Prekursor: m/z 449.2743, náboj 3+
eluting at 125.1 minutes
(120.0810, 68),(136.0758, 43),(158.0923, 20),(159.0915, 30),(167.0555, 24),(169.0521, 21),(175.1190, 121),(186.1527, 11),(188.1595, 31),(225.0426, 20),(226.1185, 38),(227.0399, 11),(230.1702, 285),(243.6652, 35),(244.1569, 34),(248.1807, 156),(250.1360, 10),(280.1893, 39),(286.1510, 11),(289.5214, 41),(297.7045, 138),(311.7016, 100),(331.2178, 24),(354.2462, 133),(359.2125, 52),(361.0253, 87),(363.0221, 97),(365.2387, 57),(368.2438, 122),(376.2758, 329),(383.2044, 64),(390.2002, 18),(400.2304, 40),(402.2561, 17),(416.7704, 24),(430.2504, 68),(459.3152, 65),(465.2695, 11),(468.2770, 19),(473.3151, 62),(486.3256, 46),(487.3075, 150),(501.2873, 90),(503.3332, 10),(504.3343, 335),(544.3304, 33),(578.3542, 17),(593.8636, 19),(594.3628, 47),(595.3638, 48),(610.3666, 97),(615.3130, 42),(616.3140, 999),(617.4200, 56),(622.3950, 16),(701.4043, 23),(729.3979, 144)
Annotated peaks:
ion	m/z
intact tag	230.1702
y2-NH3 2+	244.1569
a1	331.2178
b1	359.2125
y1	376.2758
a2	402.2561
b2	430.2504
y2-H2O	486.3256
y2-NH3	487.3075
b3	501.2873
y2	504.3343
b4	616.3140
y3	617.4200
a5	701.4043
b5	729.3979
Proposed peptide: [TMT6plex]-EAADIIQK[TMT6plex] (0.99)
Modified residues: a TMT 6/10/11-plex tag on the N-terminus and a TMT 6/10/11-plex tag on K8; Formula: C54[13C]8H106N12[15N]2O18; Backbone bonds with an ion: 7 of 7; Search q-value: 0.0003; Residues whose order the peaks leave open: none

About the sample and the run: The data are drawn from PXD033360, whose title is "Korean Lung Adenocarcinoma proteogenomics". Origin (species): Homo sapiens. The sample: material: lung tissue; clinical group: never-smoker lung adenocarcinoma without EGFR or ALK alteration; extract: tryptic peptides, high-pH reversed-phase fraction, global proteome; fraction: 10. Protein cleavage by trypsin. Acquired on Q Exactive with HCD.